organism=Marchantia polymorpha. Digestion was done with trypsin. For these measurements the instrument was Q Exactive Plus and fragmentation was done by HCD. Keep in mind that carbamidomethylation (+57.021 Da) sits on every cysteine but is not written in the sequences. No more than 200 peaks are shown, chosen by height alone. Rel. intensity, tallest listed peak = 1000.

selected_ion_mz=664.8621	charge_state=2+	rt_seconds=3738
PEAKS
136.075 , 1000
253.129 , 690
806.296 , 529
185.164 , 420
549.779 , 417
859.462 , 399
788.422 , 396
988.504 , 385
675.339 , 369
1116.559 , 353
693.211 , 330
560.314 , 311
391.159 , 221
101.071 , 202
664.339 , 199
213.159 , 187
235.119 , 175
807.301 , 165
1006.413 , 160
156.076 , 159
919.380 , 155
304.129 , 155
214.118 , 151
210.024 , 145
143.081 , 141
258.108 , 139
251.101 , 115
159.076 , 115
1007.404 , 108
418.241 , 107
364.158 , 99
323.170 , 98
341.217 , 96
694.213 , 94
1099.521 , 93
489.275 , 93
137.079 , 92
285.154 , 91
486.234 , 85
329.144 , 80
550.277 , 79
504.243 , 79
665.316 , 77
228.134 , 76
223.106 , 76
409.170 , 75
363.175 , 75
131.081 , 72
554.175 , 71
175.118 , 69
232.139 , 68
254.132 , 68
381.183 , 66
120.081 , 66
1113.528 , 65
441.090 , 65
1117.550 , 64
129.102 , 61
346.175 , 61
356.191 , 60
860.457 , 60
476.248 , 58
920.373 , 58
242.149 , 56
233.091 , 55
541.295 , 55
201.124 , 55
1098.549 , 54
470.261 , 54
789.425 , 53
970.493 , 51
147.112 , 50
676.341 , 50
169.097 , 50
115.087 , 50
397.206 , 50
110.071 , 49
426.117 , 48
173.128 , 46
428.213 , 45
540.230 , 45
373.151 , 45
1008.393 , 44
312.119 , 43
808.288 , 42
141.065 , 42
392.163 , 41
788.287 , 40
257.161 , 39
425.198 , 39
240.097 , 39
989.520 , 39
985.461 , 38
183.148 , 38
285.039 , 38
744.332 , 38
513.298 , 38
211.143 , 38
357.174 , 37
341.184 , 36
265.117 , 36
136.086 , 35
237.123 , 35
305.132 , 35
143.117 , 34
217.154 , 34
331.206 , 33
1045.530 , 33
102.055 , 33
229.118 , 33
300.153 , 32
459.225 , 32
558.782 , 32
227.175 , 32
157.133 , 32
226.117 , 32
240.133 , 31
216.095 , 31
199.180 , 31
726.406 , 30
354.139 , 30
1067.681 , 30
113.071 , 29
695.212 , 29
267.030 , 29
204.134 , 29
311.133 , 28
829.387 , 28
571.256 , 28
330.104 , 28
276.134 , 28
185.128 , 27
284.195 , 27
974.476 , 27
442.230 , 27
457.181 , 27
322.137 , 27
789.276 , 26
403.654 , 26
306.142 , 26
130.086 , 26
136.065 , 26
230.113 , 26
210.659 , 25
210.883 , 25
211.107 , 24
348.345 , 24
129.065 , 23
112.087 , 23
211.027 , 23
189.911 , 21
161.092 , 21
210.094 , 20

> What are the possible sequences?
IVQEALDAASVGR
Certainty: firm

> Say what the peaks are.
101.07 → immonium Q
102.06 → immonium E
112.09 → immonium R-NH3
175.12 → y1
185.16 → a2
213.16 → b2
230.11 → internal AAS
232.14 → y2
258.11 → internal DAA
300.15 → internal ALD
311.13 → internal QEA-H2O
329.14 → internal QEA
331.21 → y3
341.22 → b3
357.17 → internal VQE
418.24 → y4
428.21 → internal VQEA
442.23 → internal QEAL
470.26 → b4
489.28 → y5
513.30 → a5
541.30 → b5
549.78 → y11-H2O(2+)
550.28 → y11-H2O(2+) M+1
558.78 → y11(2+)
560.31 → y6
675.34 → y7
676.34 → y7 M+1
788.42 → y8
789.43 → y8 M+1
859.46 → y9
970.49 → y10-H2O
988.50 → y10
1098.55 → y11-H2O
1099.52 → y11-NH3
1116.56 → y11
Looks chimeric with: AAAAAISEHYQVV, 2+, precursor 665.34. Ions: b2 143.08, b3 214.12, y2 217.15, b4 285.15, b5 356.19, y9 1045.53, b11 1113.53